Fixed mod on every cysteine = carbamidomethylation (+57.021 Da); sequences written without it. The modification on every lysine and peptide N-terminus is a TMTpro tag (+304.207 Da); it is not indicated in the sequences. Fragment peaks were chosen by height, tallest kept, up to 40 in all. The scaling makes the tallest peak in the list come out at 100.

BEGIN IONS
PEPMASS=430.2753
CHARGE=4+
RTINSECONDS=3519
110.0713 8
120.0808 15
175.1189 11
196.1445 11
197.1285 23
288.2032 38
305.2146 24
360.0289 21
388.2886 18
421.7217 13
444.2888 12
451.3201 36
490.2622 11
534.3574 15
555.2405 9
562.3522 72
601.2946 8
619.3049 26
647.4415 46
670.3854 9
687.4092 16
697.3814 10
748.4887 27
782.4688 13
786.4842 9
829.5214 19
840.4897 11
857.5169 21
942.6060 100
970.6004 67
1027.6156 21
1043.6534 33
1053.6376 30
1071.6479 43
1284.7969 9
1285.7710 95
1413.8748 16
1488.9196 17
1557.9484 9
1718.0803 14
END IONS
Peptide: RPELGITLT(-18.01)K (highly likely)
Mods: dehydration on T9
Precursor error: -1.5 ppm
Matched intensity: 51%
Backbone bonds with an ion: 6 of 9
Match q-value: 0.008
Neutral mass: 1717.072 Da
Stretches of unproven order: R1-E3, L4-G5
Explained peaks: a6 (942.6060), b6 (970.6004), y3 (647.4415), b7 (1071.6479), y1 (451.3201), a7 (1043.6534), b7-H2O (1053.6376), y4 (748.4887), tag ion (305.2146), b5 (857.5169), a5 (829.5214), b3 (687.4092), y2 (534.3574), parent (1718.0803), b5-NH3 (840.4897), b3-NH3 (670.3854)

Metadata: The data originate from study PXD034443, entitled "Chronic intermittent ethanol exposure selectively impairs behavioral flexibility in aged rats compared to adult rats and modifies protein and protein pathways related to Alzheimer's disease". Organism(s): Rattus norvegicus. Conditions of this sample: material: hippocampus; time: young adult (8 weeks old at start); tmt mix: ethanol gavage and water gavage rats; fraction: 13. The protease here was trypsin. Mass spectrometer used: Q Exactive HF.